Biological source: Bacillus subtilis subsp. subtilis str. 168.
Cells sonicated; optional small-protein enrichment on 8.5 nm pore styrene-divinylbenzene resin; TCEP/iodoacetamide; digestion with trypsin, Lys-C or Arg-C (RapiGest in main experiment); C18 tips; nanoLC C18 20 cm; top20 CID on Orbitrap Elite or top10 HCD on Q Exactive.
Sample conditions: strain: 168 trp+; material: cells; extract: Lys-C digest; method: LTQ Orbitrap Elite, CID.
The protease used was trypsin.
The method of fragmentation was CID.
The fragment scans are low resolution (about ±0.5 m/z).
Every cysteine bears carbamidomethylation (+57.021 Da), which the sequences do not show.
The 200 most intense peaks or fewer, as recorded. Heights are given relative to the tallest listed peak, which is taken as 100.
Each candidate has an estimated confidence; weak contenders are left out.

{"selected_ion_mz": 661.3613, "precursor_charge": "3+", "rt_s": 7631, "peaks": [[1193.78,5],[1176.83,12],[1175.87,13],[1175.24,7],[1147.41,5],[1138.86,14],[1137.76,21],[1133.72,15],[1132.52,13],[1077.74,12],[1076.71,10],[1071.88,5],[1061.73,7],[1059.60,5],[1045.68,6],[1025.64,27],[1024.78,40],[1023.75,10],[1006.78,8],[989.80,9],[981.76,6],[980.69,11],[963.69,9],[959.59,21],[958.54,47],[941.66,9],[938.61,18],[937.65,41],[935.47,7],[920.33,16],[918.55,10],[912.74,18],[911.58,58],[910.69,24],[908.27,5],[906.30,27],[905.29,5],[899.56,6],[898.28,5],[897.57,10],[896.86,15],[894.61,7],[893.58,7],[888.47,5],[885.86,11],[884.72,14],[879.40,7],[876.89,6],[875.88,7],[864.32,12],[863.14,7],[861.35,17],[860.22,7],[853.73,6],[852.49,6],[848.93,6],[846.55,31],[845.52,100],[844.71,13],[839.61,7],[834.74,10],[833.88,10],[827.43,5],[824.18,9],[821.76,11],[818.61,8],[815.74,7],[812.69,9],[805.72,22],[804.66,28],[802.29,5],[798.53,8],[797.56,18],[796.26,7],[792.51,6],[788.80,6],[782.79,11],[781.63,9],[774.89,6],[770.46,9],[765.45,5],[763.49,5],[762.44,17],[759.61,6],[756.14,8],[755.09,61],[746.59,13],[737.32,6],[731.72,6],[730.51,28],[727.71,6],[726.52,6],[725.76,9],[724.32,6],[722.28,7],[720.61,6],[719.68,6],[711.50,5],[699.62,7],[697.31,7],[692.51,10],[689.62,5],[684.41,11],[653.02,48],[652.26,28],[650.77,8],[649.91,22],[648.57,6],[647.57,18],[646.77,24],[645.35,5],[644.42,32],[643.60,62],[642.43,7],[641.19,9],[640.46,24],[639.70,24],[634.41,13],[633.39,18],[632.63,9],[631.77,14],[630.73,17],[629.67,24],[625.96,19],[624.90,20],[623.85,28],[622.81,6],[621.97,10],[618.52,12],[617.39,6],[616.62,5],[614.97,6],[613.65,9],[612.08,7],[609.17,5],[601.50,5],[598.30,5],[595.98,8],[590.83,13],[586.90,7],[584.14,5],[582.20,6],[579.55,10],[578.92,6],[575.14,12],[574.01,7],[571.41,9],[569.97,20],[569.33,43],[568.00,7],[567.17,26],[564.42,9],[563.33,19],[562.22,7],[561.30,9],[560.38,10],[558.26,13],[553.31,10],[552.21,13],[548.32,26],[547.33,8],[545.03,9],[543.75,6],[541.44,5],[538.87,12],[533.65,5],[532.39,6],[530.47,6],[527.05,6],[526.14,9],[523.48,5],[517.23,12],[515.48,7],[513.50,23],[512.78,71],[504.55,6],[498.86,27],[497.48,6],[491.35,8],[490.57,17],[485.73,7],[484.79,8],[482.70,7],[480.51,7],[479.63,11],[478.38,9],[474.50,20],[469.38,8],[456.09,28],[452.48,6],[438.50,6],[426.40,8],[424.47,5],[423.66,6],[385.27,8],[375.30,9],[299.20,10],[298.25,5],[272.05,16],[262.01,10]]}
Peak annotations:
375.30: y(3)
512.78: b(8)++
569.33: b(9)++
571.41: b(4)
649.91: y(12)++
684.41: b(5)
730.51: y(7)
755.09: b(13)++
797.56: b(6)
798.53: b(6) 13C
804.66: b(14)++
845.52: y(8)
846.55: y(8) 13C
893.58: b(7)-H2O
906.30: y(16)++
911.58: b(7)
912.74: b(7) 13C
918.55: b(16)++
958.54: y(9)
959.59: y(9) 13C
1024.78: b(8)
1025.64: b(8) 13C
1137.76: b(9)
1138.86: b(9) 13C
Putative peptide: (+43.01)-QENRLLNIIDANAVLDK [high, 90%]
PTMs: carbamylation on the N-terminus
Calculated mass: 1981.0593 Da
Error: +1.4 ppm
Matched intensity: 28%
Bonds covered: 11 of 16
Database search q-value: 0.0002
From protein: Chemotaxis protein CheW (cheW, P39802)
Order taken from the database: E2-R4, A11-A13, L15-D16